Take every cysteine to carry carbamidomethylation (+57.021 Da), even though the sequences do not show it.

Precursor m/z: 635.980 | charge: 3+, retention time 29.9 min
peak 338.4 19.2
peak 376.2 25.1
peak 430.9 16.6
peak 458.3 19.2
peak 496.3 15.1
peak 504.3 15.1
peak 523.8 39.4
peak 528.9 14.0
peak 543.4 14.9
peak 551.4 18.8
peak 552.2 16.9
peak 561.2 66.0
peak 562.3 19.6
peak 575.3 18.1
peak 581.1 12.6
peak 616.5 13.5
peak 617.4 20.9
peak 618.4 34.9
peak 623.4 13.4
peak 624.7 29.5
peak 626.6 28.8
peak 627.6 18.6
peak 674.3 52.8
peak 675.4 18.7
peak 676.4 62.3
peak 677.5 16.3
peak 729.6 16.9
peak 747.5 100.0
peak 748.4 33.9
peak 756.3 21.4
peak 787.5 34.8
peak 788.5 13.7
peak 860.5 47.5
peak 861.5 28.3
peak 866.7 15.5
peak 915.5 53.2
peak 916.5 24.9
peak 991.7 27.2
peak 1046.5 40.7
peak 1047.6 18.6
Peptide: RECEVLQMLADGKSNR - 99%
PTMs: only the fixed ones | Elemental formula: C76H132N26O27S2 | Monoisotopic mass: 1904.9197 Da | Matched intensity: 77% | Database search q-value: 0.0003 | Protein match: Transcriptional regulatory protein DegU (degU, P13800) | Taxon: Bacillus subtilis | Neutral mass: 1904.918 Da | Order taken from the database: R1-E4, S14-R16
Identified fragments:
376.2,y3
504.3,y4
561.2,y5
676.4,y6
747.5,y7
860.5,y8
430.9,y8^2
991.7,y9
496.3,y9^2
575.3,b4
674.3,b5
787.5,b6
915.5,b7
458.3,b7^2
1046.5,b8
523.8,b8^2
543.4,y5-H2O
551.4,y10-H2O^2
866.7,b15^2 or y15-H2O^2
562.3,y5 isotope
675.4,b5 isotope
677.5,y6 isotope
748.4,y7 isotope
788.5,b6 isotope
861.5,y8 isotope
916.5,b7 isotope
1047.6,b8 isotope

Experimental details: Origin (species): Bacillus subtilis subsp. subtilis str. 168. Sample conditions: strain: 168 trp+; material: cells (intracellular proteins); extract: Arg-C digest; method: LTQ Orbitrap Elite, CID. These are CID spectra. Fragment tolerance: 0.5 m/z.